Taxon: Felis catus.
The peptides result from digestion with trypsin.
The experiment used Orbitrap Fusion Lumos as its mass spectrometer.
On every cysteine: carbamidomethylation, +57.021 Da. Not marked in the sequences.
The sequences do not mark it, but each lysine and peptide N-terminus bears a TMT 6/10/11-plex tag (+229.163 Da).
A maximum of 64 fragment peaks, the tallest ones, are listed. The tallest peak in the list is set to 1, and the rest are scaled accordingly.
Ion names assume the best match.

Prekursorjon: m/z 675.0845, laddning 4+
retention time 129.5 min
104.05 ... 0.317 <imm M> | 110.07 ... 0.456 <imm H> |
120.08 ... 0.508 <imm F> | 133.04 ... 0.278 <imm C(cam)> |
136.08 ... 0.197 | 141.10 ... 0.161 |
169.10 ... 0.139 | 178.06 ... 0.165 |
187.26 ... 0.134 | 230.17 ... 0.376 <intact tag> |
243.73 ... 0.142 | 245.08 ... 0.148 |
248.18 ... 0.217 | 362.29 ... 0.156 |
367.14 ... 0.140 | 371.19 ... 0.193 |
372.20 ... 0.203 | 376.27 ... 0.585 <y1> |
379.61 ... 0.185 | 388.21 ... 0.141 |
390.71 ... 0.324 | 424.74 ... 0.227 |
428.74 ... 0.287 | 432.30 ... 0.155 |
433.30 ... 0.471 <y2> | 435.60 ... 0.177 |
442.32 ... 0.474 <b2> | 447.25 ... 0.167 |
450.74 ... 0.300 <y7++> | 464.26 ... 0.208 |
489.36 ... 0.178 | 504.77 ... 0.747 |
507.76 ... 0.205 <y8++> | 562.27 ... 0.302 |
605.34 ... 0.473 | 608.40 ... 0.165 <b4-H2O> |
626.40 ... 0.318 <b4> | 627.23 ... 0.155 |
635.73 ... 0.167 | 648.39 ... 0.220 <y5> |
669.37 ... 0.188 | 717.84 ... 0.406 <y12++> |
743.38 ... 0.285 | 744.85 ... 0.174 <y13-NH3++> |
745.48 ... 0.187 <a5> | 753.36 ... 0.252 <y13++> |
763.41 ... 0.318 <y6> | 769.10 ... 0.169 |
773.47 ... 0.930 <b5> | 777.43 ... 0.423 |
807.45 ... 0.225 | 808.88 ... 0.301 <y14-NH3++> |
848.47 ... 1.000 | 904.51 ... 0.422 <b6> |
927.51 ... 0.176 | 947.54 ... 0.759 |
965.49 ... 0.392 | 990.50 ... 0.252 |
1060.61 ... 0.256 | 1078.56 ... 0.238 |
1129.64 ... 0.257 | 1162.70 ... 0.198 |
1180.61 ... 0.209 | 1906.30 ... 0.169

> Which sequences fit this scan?
VIPSFMCQAGDFTNHN[Deamidated]GTGGK
Probability: 98%